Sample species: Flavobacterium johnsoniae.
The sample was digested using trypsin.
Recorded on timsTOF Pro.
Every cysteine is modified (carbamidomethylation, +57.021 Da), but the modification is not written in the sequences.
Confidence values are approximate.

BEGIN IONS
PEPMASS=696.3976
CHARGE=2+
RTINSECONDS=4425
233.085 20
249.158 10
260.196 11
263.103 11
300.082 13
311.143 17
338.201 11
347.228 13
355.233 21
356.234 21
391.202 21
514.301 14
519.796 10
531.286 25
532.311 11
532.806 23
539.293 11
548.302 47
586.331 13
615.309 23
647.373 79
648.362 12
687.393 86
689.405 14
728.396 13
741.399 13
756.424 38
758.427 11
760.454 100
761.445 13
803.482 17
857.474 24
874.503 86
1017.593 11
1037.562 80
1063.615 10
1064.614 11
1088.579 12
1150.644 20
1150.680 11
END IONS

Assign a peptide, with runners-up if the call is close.
QLLYNLVSNSLK [high]

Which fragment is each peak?
260.196  y2
347.228  y3
355.233  b3
548.302  y5
615.309  b5-NH3
647.373  y6
687.393  prec-H2O 2+
728.396  b6-NH3
760.454  y7
857.474  y8-NH3
874.503  y8
1037.562  y9
1150.644  y10

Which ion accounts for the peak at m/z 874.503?
The identity of the m/z 874.503 peak is y8: the last 8 residues (NLVSNSLK), charge 1+.

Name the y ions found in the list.
y2, y3, y5, y6, y7, y8, y9 and y10.